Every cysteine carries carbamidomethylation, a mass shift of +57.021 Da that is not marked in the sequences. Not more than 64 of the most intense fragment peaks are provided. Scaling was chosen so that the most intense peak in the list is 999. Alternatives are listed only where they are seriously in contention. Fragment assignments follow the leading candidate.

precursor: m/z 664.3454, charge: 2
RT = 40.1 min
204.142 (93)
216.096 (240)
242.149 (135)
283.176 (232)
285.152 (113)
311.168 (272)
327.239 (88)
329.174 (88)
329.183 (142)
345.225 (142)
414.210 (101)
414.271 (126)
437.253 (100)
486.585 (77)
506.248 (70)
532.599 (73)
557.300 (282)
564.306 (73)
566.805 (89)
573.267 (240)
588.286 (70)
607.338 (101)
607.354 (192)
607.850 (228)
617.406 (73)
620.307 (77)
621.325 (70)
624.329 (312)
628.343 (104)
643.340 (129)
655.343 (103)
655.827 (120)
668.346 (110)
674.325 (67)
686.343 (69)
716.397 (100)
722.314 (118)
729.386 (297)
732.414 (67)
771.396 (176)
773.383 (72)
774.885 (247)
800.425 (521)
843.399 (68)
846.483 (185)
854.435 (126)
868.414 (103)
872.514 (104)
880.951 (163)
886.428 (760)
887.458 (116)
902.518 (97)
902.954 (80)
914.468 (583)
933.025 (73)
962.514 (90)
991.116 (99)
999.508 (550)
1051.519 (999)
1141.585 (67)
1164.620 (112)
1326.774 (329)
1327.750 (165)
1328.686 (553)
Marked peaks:
345.225,y3
557.300,y5
628.343,y6
729.386,y7
800.425,y8
914.468,y9
1051.519,y10
1164.620,y11
414.210,b3
868.414,b8
655.343,prec-18^2
655.827,prec-17^2
Top candidate: YIHNATAPDLGR (0.90)
Calculated monoisotopic mass: 1326.6680 Da
Error: +6.2 ppm
Explained intensity: 30%
Bonds covered: 9 of 11
Termini: one end was not made by the enzyme
Residues whose order the peaks leave open: L10-R12

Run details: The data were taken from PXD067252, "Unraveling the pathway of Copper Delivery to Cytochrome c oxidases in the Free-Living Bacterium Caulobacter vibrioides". Sample species: Caulobacter vibrioides NA1000. The sample: strain: NA1000; material: whole cells. Digestion: trypsin. Instrument | timsTOF Pro.